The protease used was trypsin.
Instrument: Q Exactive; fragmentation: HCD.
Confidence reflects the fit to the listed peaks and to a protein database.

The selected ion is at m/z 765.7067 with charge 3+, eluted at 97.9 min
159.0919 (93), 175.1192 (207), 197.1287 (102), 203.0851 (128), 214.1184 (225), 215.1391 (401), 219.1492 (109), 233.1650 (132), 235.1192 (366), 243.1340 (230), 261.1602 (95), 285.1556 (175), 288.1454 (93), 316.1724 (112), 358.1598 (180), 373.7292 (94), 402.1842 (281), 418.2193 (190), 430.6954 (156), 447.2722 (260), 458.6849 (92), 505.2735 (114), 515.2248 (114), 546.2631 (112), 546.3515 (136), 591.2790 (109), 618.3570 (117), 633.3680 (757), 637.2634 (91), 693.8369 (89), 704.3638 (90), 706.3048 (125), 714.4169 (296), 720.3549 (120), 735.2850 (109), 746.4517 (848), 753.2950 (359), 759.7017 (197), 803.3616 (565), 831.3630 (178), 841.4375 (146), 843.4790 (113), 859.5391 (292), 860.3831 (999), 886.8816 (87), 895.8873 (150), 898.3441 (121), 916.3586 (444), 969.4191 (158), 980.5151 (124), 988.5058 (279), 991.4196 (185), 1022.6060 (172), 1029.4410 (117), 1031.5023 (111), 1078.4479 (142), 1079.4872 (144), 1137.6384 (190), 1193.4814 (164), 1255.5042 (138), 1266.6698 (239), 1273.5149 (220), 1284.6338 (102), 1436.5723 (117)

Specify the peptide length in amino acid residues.
The peptide has 21 residues.

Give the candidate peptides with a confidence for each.
HPASDGGMYIEDYIISVGSRK
Est. probability: 99%

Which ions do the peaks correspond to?
447.2722 y4
633.3680 y6
746.4517 y7
373.7292 y7^2+
859.5391 y8
1022.6060 y9
1137.6384 y10
1266.6698 y11
235.1192 b2
753.2950 b8
916.3586 b9
458.6849 b9^2+
1029.4410 b10
515.2248 b10^2+
1273.5149 b12
637.2634 b12^2+
1436.5723 b13
288.1454 b3-H2O
735.2850 b8-H2O
898.3441 b9-H2O
1255.5042 b12-H2O
759.7017 parent-H2O^3+
215.1391 int(IE-CO)
243.1340 int(IE)
358.1598 int(IED)

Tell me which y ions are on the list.
y4, y6, y7, y8, y9, y10 and y11.

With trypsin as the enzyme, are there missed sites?
Yes, 1; the enzyme did not cut after R20.